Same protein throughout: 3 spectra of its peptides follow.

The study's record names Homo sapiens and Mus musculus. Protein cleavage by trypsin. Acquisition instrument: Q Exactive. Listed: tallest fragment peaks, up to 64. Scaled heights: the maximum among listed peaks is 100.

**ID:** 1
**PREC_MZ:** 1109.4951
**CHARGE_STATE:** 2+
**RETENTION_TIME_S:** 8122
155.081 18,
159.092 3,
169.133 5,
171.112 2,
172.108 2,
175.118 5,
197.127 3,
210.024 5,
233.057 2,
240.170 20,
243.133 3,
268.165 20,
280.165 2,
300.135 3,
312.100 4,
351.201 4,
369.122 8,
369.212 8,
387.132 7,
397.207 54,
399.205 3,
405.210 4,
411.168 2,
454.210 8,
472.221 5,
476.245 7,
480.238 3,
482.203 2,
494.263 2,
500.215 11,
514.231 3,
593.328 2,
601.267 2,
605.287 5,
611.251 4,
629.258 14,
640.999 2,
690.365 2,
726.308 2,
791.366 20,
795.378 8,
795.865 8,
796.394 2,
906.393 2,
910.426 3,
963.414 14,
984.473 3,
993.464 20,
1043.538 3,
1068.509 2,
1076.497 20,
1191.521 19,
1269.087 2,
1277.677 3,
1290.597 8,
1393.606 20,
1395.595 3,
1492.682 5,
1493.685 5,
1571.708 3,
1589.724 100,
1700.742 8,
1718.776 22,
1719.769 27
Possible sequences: {"ECPGIEPVCVDLGDWEATER": "almost certain"}
Peak annotations: 155.08 = internal PG; 159.09 = Imm-W; 169.13 = internal PV-CO; 171.11 = internal GI; 175.12 = y1; 197.13 = internal PV; 233.06 = b2; 243.13 = internal IE; 268.17 = internal PGI; 300.14 = internal PVC; 312.10 = b3-H2O; 369.12 = b4-H2O; 387.13 = b4; 397.21 = internal PGIE; 399.21 = internal PVCV; 405.21 = y3; 472.22 = a5; 476.25 = y4; 482.20 = b5-H2O; 494.26 = internal PGIEP; 500.22 = b5; 514.23 = internal PVCVD; 593.33 = internal PGIEPV; 601.27 = a6; 605.29 = y5; 611.25 = b6-H2O; 629.26 = b6; 726.31 = b7; 791.37 = y6; 906.39 = y7; 963.41 = y8; 993.46 = y18^2+; 1076.50 = y9; 1191.52 = y10; 1290.60 = y11; 1393.61 = y12; 1492.68 = y13; 1493.69 = y13 isotope; 1571.71 = y14-H2O; 1589.72 = y14; 1700.74 = y15-H2O; 1718.78 = y15; 1719.77 = y15 isotope

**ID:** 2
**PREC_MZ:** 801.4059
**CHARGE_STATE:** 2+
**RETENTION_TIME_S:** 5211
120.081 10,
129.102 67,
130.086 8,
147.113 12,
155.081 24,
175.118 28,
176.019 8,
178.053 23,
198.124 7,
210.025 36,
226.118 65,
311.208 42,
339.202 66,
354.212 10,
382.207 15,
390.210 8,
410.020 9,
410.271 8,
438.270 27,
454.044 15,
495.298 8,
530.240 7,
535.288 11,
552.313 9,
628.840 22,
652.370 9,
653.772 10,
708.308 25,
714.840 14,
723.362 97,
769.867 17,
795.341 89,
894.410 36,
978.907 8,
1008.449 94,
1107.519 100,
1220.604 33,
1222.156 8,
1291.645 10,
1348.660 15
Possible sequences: {"GVPGAIVNVSSQCSQR": "almost certain"}
Peak annotations: 129.10 = a2; 155.08 = internal PG; 175.12 = y1; 226.12 = internal PGA; 339.20 = internal PGAI; 354.21 = a5; 382.21 = b5; 390.21 = y3; 438.27 = internal PGAIV; 495.30 = b6; 552.31 = internal PGAIVN; 708.31 = y6; 714.84 = y14-NH3^2+; 723.36 = y14^2+; 795.34 = y7; 894.41 = y8; 1008.45 = y9; 1107.52 = y10; 1220.60 = y11; 1291.65 = y12; 1348.66 = y13

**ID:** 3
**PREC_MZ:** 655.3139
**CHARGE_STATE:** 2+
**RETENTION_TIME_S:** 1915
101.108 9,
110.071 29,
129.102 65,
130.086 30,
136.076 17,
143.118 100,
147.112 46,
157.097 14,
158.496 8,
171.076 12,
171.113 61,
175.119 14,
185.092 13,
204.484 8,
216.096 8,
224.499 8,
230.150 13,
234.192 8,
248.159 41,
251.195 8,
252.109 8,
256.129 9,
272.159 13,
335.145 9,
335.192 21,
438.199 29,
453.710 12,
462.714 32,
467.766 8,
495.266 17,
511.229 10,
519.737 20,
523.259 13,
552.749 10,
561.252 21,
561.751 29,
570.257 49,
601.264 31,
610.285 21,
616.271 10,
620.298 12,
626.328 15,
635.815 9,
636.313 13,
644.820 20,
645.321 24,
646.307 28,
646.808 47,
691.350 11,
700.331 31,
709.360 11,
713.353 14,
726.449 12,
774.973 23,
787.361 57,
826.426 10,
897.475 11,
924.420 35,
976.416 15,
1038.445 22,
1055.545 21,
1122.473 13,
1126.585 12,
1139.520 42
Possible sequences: {"AVTNHSVYCSTK": "almost certain"}
Peak annotations: 101.11 = Imm-K; 110.07 = Imm-H; 129.10 = y1-H2O; 130.09 = y1-NH3; 136.08 = Imm-Y; 143.12 = a2; 147.11 = y1; 171.11 = b2; 216.10 = internal TN; 230.15 = y2-H2O; 248.16 = y2; 252.11 = internal NH; 272.16 = b3; 335.19 = y3; 438.20 = y4; 453.71 = y8-H2O^2+; 462.71 = y8^2+; 495.27 = a5; 511.23 = y9-NH3^2+; 519.74 = y9^2+; 523.26 = b5; 561.25 = y10-H2O^2+; 561.75 = y10-NH3^2+; 570.26 = y10^2+; 601.26 = y5; 610.29 = b6; 646.31 = precursor-H2O^2+; 646.81 = precursor-NH3^2+; 691.35 = b7-H2O; 700.33 = y6; 709.36 = b7; 787.36 = y7; 924.42 = y8; 1122.47 = y10-NH3; 1139.52 = y10

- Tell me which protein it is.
  L-xylulose reductase (DCXR, Q7Z4W1, Homo sapiens).

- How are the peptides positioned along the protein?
  ECPGIEPVCVDLGDWEATER (50-69), GVPGAIVNVSSQCSQR (126-141), AVTNHSVYCSTK (142-153).

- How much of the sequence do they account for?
  The peptides include 48 of the 244 residues of the protein (20%).